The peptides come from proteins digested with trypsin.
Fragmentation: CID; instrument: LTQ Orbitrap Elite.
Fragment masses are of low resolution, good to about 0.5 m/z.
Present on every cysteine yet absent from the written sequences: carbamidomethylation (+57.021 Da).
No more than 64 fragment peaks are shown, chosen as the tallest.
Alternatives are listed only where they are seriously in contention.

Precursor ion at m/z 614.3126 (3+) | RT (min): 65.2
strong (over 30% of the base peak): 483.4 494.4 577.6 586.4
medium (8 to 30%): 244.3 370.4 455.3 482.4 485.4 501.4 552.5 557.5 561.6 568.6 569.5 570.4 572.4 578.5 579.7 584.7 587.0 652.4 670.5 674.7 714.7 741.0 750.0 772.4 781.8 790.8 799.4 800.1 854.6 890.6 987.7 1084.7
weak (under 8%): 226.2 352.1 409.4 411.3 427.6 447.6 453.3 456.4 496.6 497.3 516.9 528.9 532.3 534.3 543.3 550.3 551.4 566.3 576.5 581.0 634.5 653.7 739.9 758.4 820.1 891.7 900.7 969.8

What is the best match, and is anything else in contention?
AHAMASTPSPSEIFAVPK
Confidence: very strong, 99%

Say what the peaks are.
244.3,y2
411.3,b4
482.4,b5
494.4,y9++
528.9,y10-H2O++
551.4,b6-H2O
561.6,y5
569.5,b6
577.6,y11-H2O++
584.7,b12++
586.4,y11++
652.4,b7-H2O
670.5,b7
674.7,y6
714.7,b14++
741.0,b15-H2O++
750.0,b15++
781.8,y15++
790.8,b16-H2O++
799.4,b16++
854.6,b9
890.6,y8
891.7,y8 M+1
987.7,y9

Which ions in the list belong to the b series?
b4, b5, b6, b7, b9, b12, b14, b15 and b16.

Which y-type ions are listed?
y2, y5, y6, y8, y9, y11 and y15.